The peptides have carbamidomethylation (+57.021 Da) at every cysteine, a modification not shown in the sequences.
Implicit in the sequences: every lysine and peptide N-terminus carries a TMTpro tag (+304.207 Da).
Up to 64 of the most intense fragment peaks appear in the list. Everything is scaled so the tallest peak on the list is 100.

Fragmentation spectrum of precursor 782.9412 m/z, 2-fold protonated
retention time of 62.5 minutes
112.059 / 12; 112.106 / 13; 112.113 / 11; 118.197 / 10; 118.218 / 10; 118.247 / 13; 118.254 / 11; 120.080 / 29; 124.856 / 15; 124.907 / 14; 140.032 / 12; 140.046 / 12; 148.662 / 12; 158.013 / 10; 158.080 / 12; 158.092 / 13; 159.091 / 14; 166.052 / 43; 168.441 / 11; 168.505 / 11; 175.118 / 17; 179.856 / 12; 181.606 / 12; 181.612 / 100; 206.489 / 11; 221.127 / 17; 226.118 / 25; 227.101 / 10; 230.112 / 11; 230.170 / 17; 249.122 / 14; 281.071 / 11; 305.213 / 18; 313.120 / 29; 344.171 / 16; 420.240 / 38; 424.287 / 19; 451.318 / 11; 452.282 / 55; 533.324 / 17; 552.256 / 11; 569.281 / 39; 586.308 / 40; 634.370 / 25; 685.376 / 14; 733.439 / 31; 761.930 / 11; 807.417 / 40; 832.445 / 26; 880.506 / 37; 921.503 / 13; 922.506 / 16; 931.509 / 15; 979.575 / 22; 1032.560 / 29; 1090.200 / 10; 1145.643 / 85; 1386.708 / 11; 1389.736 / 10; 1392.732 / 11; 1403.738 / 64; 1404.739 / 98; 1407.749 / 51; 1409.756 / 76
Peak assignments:
1145.643: y9
586.308: y4
569.281: y4-NH3
420.240: b1
880.506: b5
733.439: b4
1032.560: y8
120.080: immonium F
832.445: y6
634.370: b3
979.575: b6
305.213: whole tag
175.118: y1
533.324: b2
344.171: y2-NH3
931.509: y7
159.091: immonium W
685.376: y5
158.092: y1-NH3
Best match: DITVFVPQWR, probability 99%
Modified residues: only the fixed ones | Calculated mass: 1563.8734 Da | Share of listed intensity explained: 34% | Bond coverage: 7 of 9 | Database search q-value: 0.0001 | Organism: Homo sapiens | Neutral mass: 1563.868 Da | Stretches of unproven order: P7-W9

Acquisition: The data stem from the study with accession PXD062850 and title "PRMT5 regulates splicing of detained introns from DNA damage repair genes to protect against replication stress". The sample is from Homo sapiens. Recorded for this sample: material: Merkel cell carcinoma cells. Digestion: trypsin. The instrument in this experiment was Orbitrap Eclipse; ions were fragmented by HCD.